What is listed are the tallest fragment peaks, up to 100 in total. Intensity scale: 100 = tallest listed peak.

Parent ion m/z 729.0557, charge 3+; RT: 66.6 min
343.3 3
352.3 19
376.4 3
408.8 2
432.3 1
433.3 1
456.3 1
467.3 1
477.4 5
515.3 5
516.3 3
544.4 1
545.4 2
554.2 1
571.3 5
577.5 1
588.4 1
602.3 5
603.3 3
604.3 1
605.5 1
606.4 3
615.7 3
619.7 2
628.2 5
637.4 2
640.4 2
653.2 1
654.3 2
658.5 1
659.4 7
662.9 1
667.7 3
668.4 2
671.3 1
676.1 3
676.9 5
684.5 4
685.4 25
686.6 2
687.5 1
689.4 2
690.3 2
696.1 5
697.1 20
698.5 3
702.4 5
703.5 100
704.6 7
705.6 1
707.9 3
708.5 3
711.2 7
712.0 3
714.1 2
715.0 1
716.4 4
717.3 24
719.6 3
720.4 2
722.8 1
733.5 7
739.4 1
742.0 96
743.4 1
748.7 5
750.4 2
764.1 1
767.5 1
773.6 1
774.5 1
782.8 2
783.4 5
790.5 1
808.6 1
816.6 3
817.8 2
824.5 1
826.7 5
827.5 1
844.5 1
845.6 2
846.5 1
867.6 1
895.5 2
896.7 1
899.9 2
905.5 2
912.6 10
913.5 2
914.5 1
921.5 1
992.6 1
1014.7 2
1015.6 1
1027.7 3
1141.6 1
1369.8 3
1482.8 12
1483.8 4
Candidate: (+229.16)-SDLNGPVDNNNIPETK(+229.16) 0.99
Mods: a TMT 6/10/11-plex tag on the N-terminus and a TMT 6/10/11-plex tag on K16; Molecular formula: C87[13C]8H155N23[15N]2O33; Monoisotopic mass: 2184.1428 Da; Intensity explained: 58%; Backbone bonds with an ion: 8 of 15; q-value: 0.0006; Precursor neutral mass: 2184.145 Da; Residues the ladder does not order: S1-N4, P6-V7, D8-N11
Annotated peaks:
ion	m/z
y4²⁺	352.3
y1	376.4
y5²⁺	408.8
y2	477.4
y3	606.4
y9²⁺	637.4
b4	659.4
b11²⁺ or y4-H2O	685.4
b5-H2O	698.5
y4	703.5
y4 iso1	704.6
b5	716.4
b12²⁺	742.0
y5	816.6
b7-NH3	895.5
b7	912.6
b7 iso1	913.5
b11	1369.8
b12	1482.8
b12 iso1	1483.8

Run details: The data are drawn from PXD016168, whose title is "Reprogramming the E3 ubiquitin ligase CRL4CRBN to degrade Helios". Sampled organism(s): Homo sapiens. The digestion used trypsin. Instrument used: Orbitrap Fusion Lumos. Fragmentation used: CID. MS2 resolution: low (0.5 m/z tolerance).